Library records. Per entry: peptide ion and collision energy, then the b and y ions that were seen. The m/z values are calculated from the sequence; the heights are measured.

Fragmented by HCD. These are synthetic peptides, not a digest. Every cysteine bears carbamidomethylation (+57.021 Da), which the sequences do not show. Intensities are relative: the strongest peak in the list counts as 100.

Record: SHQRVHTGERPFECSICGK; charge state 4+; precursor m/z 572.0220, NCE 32
[147.113 24] y1
[204.134 30] y2
[225.098 48] b2
[364.165 20] y3
[373.196 16] b6++
[423.720 10] b7++
[514.234 9] y13+++
[564.281 10] y5
[574.602 16] b14+++
[603.613 14] b15+++
[644.977 9] y16+++
[687.663 100] y17+++
[720.324 35] y12++
[724.312 12] y6
[733.350 11] y18+++
[770.848 49] y13++
[839.377 11] y14++
[861.400 10] b14++
[904.916 18] b15++
[961.458 17] b16++

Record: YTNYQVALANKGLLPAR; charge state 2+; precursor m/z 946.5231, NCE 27
[175.119 9] y1
[246.156 1] y2
[265.118 4] b2
[343.209 69] y3
[379.161 22] b3
[456.293 27] y4
[542.225 18] b4
[562.351 2] y11++
[569.377 4] y5
[611.885 4] y12++
[626.398 35] y6
[670.283 24] b5
[675.914 14] y13++
[754.493 15] y7
[757.446 26] y14++
[769.352 22] b6
[814.468 47] y15++
[840.389 13] b7
[864.991 12] y16++
[868.536 44] y8
[939.573 75] y9
[953.473 12] b8
[1024.510 9] b9
[1052.657 47] y10
[1123.695 100] y11
[1138.553 3] b10
[1222.763 46] y12
[1266.648 2] b11
[1323.669 2] b12
[1350.822 26] y13
[1436.753 7] b13
[1513.885 4] y14
[1549.837 13] b14
[1627.928 1] y15

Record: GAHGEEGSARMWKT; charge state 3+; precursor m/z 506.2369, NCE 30
[120.066 57] y1
[129.066 4] b2
[248.160 15] y2
[266.125 57] b3
[291.119 1] b6++
[319.630 1] b7++
[323.146 12] b4
[363.146 2] b8++
[434.240 3] y3
[452.189 15] b5
[468.740 8] y8++
[476.715 33] b10++
[542.235 55] b11++
[565.280 2] y4
[581.231 12] b6
[597.782 6] y10++
[626.293 70] y11++
[635.275 100] b12++
[638.253 7] b7
[694.822 15] y12++
[699.323 37] b13++
[725.285 3] b8
[792.419 2] y6
[879.451 2] y7
[936.472 3] y8
[1065.515 2] y9
[1083.464 4] b11

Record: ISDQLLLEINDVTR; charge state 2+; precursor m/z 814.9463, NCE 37
[175.119 26] y1
[201.123 21] b2
[276.167 10] y2
[316.150 12] b3
[375.235 41] y3
[444.209 43] b4
[490.262 8] y4
[557.293 19] b5
[604.305 22] y5
[670.377 5] b6
[717.389 49] y6
[846.432 64] y7
[959.516 100] y8
[1072.600 88] y9
[1185.684 27] y10
[1313.742 4] y11
[1428.769 5] y12
[1515.801 3] y13

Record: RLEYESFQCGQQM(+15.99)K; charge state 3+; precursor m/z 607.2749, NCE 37
[147.113 16] y1
[270.192 9] b2
[294.148 30] y2
[304.147 1] y5++
[346.174 1] b5++
[384.162 5] y6++
[389.690 4] b6++
[399.235 58] b3
[422.207 10] y3
[448.192 1] y7++
[463.224 1] b7++
[527.254 2] b8++
[550.265 5] y4
[562.298 48] b4
[607.287 39] y5
[691.341 77] b5
[767.317 31] y6
[778.373 100] b6
[895.376 6] y7
[925.441 29] b7
[1042.444 1] y8
[1053.500 13] b8
[1270.552 1] b10
[1398.611 1] b11

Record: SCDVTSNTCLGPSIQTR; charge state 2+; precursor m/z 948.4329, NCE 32
[175.119 10] y1
[248.070 30] b2
[276.167 12] y2
[363.097 90] b3
[404.225 34] y3
[462.165 15] b4
[517.309 9] y4
[563.213 10] b5
[604.341 3] y5
[650.245 3] b6
[701.394 49] y6
[758.416 100] y7
[764.288 2] b7
[865.336 4] b8
[871.500 30] y8
[1031.530 40] y9
[1132.578 34] y10
[1246.621 32] y11
[1333.653 53] y12
[1434.701 63] y13
[1533.769 6] y14

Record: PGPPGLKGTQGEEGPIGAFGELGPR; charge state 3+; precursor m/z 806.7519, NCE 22
[155.081 1] b2
[175.119 1] y1
[272.172 1] y2
[329.193 1] y3
[406.208 1] b5
[442.277 1] y4
[519.293 1] b6
[557.306 4] y11++
[560.293 1] b12++
[571.320 1] y5
[585.817 2] y12++
[624.815 1] b13++
[628.341 1] y6
[647.388 1] b7
[650.338 1] y13++
[653.325 2] b14++
[701.852 1] b15++
[714.859 1] y14++
[743.370 1] y15++
[758.394 3] b16++
[775.410 2] y7
[786.904 2] b17++
[807.400 100] y16++
[822.423 1] b18++
[846.447 3] y8
[895.957 1] b19++
[903.468 5] y9
[933.515 1] b10
[988.989 1] b21++
[990.537 1] b11
[1045.531 1] b22++
[1084.061 1] y22++
[1113.605 2] y11
[1119.579 1] b12
[1132.587 1] y23++
[1170.627 1] y12
[1248.622 1] b13
[1299.669 1] y13
[1305.643 1] b14

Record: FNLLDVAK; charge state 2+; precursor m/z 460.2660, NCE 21
[147.113 8] y1
[218.150 8] y2
[262.119 86] b2
[317.218 7] y3
[375.203 18] b3
[432.245 40] y4
[545.329 60] y5
[658.413 100] y6
[772.456 40] y7

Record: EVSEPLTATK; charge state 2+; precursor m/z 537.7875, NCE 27
[147.113 2] y1
[229.118 12] b2
[248.160 3] y2
[315.695 16] y6++
[316.150 1] b3
[319.198 6] y3
[380.216 1] y7++
[420.245 10] y4
[423.732 2] y8++
[445.193 1] b4
[473.266 1] y9++
[533.329 3] y5
[630.382 100] y6
[759.425 8] y7
[846.457 67] y8
[945.525 1] y9

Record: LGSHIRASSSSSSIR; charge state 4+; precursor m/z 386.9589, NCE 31
[144.605 1] y2++
[171.113 9] b2
[175.119 49] y1
[188.121 4] y3++
[198.106 1] b4++
[231.637 5] y4++
[258.145 2] b3
[274.824 1] b8+++
[275.153 2] y5++
[288.203 39] y2
[303.835 1] b9+++
[332.698 5] b6++
[368.217 6] b7++
[375.235 100] y3
[384.211 1] y11+++
[395.204 7] b4
[405.701 1] y8++
[411.733 20] b8++
[429.897 8] y12+++
[455.249 28] b9++
[458.908 4] y13+++
[462.267 79] y4
[477.915 6] y14+++
[498.765 17] b10++
[508.288 4] b5
[519.270 5] y10++
[542.281 6] b11++
[549.299 18] y5
[575.812 8] y11++
[636.331 2] y6
[664.389 1] b6
[723.363 1] y7
[735.426 1] b7
[810.395 1] y8
[822.458 2] b8
[909.490 3] b9
[996.522 1] b10

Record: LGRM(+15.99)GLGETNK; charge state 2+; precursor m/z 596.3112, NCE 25
[147.113 57] y1
[261.156 61] y2
[327.214 19] b3
[362.203 73] y3
[466.237 20] b9++
[474.249 7] b4
[491.246 6] y4
[523.258 29] b10++
[531.271 7] b5
[539.769 24] y10++
[548.267 18] y5
[644.355 37] b6
[701.376 11] b7
[718.373 7] y7
[830.419 100] b8
[865.408 11] y8
[931.467 49] b9
[1045.510 71] b10

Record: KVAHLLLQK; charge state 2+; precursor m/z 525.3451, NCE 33
[147.113 100] y1
[275.171 9] y2
[331.721 7] b6++
[376.245 7] y6++
[388.255 11] y3
[388.263 11] b7++
[411.763 5] y7++
[436.267 6] b4
[501.340 9] y4
[549.351 8] b5
[614.424 10] y5
[662.435 8] b6
[751.482 12] y6
[775.519 14] b7
[822.520 23] y7